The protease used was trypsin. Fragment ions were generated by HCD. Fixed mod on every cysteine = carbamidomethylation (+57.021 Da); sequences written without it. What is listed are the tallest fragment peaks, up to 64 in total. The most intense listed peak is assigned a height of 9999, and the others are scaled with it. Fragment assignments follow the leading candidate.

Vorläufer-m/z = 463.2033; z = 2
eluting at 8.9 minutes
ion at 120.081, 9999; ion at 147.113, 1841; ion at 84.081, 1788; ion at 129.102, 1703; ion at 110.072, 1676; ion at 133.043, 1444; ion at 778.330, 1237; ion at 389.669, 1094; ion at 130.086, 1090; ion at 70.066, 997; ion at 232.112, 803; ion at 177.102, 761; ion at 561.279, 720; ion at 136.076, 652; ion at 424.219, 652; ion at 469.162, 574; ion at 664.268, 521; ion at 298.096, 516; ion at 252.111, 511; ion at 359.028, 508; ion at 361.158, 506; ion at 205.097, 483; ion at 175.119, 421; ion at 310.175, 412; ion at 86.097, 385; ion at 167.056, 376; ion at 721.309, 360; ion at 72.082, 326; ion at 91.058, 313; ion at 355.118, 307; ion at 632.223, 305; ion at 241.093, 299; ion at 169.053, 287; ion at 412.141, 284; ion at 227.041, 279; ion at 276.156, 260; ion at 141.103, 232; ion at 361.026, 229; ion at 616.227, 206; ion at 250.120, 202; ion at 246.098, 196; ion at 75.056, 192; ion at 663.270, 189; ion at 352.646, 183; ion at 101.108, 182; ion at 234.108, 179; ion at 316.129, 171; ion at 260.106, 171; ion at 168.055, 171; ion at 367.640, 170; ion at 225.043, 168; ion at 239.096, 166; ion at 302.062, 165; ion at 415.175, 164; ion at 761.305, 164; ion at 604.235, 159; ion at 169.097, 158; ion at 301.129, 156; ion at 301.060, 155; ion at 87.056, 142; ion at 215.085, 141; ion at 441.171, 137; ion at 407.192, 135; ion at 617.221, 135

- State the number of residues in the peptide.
  Residue count: 7.

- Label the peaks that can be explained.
  Imm-K-17	84.081
Imm-N	87.056
Imm-K	101.108
Imm-H	110.072
Imm-F	120.081
y1-18	129.102
y1-17	130.086
Imm-C(cam)	133.043
Imm-Y	136.076
y1	147.113
a2	177.102
b2	205.097
int(HN)	252.111
int(CH)	298.096
y2	310.175
y5-17(2+)	352.646
int(GCH)	355.118
y5(2+)	361.158
y6(2+)	389.669
y3-17	407.192
int(CHN)	412.141
int(HNY)	415.175
y3	424.219
int(GCHN)	469.162
y4	561.279
b5	616.227
y5	721.309
y6-17	761.305
y6	778.330

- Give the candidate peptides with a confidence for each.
  FGCHNYK [confident]

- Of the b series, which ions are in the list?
  b2 and b5.